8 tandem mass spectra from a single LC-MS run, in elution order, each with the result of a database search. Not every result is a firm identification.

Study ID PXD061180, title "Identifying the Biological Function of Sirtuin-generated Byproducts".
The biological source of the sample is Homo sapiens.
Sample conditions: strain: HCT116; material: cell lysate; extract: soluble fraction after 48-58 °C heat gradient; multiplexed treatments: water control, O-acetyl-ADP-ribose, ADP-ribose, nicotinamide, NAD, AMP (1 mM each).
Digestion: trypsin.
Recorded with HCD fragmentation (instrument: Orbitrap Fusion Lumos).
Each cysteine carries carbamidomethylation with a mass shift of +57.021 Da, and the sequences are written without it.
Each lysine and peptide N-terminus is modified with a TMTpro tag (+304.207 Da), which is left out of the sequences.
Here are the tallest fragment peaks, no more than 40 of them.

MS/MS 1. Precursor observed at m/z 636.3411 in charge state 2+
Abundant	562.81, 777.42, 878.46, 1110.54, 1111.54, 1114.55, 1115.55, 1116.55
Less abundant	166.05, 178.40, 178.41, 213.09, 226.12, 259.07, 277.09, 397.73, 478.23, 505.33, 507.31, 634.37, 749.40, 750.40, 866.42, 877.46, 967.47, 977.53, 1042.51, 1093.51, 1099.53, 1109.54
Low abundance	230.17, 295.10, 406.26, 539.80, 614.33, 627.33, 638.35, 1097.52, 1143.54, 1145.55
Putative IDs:
#1 TTMRPQSF	0.45
Peak assignments:
ion	m/z
b4-NH3+	777.42
y4+	478.23
b4++	397.73
b2+	507.31
y7+	866.42
b3+	638.35
b1+	406.26
p-H2O++	627.33

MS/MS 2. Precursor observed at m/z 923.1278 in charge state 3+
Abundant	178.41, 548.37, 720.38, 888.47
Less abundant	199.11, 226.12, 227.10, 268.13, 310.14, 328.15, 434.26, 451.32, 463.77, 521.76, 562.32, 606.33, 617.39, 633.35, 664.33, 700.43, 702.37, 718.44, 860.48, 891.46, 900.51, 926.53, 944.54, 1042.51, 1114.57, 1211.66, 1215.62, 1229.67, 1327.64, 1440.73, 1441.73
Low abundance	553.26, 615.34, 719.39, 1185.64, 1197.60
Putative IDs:
#1 EGAASPAPETPQPTSPETS[Phospho]PK	0.95
Chemical formula: C104[13C]14H190N25[15N]4O44P
Calculated mass: 2766.3610 Da
Peak assignments:
ion	m/z
b7+	888.47
y2+	548.37
b5+	720.38
int. PQ	226.12
b4+	633.35
int. PET	328.15
b10+	1215.62
int. PE	227.10
b9+	1114.57
y6+	1042.51
y6-H3PO4+	944.54
y6++	521.76
b5-H2O+	702.37
y9++	664.33
b3+	562.32
y9+	1327.64
a7+	860.48
y9-H3PO4+	1229.67
b12+ isotope	1441.73
int. PET-H2O	310.14
b12+	1440.73
b1+	434.26
y1+	451.32
y3-H3PO4+	617.39
int. TP	199.11
y4-H3PO4+	718.44
b10-H2O+	1197.60
b4-H2O+	615.34
int. PETPQ	553.26

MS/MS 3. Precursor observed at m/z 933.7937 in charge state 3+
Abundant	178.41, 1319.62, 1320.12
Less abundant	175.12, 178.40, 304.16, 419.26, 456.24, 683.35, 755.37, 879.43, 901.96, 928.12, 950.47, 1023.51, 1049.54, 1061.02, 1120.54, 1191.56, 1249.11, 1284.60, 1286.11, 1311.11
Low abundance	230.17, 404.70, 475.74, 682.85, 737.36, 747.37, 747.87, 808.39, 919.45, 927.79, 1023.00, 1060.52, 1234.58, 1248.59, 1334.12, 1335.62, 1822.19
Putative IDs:
#1 NCTGAAAVQEELNPERPPGAEER	0.99
Chemical formula: C109[13C]7H188N34[15N]2O42S
Calculated mass: 2798.3578 Da
Termini: one end was not made by the enzyme
Peak assignments:
ion	m/z
y2+	304.16
y1+	175.12
y7+	755.37
y10-NH3+	1120.54
b8+	1049.54
p-NH3+++	928.12
y19-NH3++	1023.51
b7+	950.47
y8++	456.24
y20++ isotope	1061.02
b6+	879.43
b1+	419.26
b5+	808.39
b16++	1023.00
y13++ isotope	747.87
y13++	747.37
y11-NH3+	1234.58
y20++	1060.52
b4+	737.36
y12++	682.85
p-H2O+++	927.79

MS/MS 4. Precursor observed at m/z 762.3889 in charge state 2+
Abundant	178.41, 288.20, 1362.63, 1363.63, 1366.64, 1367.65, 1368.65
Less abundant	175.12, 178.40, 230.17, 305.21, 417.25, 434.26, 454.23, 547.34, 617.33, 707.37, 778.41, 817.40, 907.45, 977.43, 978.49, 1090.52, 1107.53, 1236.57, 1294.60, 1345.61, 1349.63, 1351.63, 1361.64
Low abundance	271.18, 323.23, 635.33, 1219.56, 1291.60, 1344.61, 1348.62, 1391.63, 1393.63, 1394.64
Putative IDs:
#1 ELCAEAEELR	0.99
Chemical formula: C57[13C]7H107N15[15N]2O23S
Calculated mass: 1522.7622 Da
Termini: one end was not made by the enzyme
Peak assignments:
ion	m/z
y2+	288.20
y9+	1090.52
y1+	175.12
y5+	617.33
b8+	1236.57
b1+	434.26
b5+	907.45
b7+	1107.53
y3+	417.25
y8+	977.43
b6+	978.49
b3+	707.37
b4+	778.41
b2+	547.34
y7+	817.40
intact tag	305.21
y2-NH3+	271.18

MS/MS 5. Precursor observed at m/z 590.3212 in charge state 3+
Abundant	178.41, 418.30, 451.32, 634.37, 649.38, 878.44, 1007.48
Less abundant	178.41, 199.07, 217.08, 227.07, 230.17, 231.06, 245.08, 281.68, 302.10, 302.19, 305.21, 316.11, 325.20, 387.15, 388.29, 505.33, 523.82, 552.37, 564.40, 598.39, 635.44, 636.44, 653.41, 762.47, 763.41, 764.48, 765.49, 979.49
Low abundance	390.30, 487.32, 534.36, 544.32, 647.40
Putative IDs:
#1 ISEEDELD[Dehydrated]TK	0.85
Chemical formula: C64[13C]14H127N13[15N]4O28
Calculated mass: 1767.9388 Da
Peak assignments:
ion	m/z
y3+	649.38
b5+	878.44
y1+	451.32
b1+	418.30
b6+	1007.48
b3+	634.37
int. ED-H2O	227.07
b4+	763.41
int. ED	245.08
intact tag	305.21
y2+	552.37
y4+	762.47
y3++	325.20
b2+	505.33
int. SE	217.08
a6+	979.49
int. D[Dehydrated]T	199.07
a1+	390.30
y2-H2O+	534.36
b2-H2O+	487.32

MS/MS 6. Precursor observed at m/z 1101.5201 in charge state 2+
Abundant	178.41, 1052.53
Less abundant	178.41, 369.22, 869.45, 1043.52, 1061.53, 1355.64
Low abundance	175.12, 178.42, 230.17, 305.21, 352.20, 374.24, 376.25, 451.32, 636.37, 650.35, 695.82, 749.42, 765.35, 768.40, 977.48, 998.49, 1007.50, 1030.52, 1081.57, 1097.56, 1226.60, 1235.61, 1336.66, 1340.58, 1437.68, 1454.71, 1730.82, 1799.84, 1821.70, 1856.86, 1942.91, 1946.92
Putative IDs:
#1 NLGTGDEMVTDQAFEDR	0.60
Peak assignments:
ion	m/z
y6+	765.35
intact tag	305.21
y11+	1340.58
y1+	175.12
b11+	1437.68

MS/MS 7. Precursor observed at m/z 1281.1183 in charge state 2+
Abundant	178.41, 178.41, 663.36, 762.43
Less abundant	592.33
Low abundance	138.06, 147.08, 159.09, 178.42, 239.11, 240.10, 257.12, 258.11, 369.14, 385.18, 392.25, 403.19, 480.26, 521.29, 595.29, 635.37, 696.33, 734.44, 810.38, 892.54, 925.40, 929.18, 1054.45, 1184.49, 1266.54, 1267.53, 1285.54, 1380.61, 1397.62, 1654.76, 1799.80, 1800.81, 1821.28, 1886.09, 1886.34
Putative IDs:
#1 SEAAVPPWVDTNDEETIQQQ	0.90
Chemical formula: C104[13C]7H170N26[15N]2O41
Calculated mass: 2560.2254 Da
Termini: one end was not made by the enzyme
Peak assignments:
ion	m/z
b5+	762.43
b4+	663.36
b3+	592.33
a5+	734.44
y2-H2O+	257.12
y15+ isotope	1800.81
y3-H2O+	385.18
a4+	635.37
b2+	521.29
y2-NH3+	258.11
int. PPWVD	595.29
y1+	147.08
y15+	1799.80
int. VPPW	480.26
imm. W	159.09
int. PPWVDT	696.33
b1+	392.25
y3+	403.19

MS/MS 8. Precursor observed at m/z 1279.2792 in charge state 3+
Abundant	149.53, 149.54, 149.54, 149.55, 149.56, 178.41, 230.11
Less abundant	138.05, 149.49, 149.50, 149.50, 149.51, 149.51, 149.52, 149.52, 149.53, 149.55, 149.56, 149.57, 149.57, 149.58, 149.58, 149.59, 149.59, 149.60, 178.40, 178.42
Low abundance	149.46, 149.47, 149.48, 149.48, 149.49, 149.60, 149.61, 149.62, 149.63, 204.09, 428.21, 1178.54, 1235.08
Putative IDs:
#1 DDQGSTVGNGDQHPLGLDEDLLGPGVAEGEGAPTPN picked at isotope +3	0.55
#2 FLQAGWTACGAVDMNEFYHCFLPAEERRR	0.10
The fragments do not clearly separate these candidates.
Peak assignments (best match):
ion	m/z
y2+	230.11
y4+	428.21
b9+	1178.54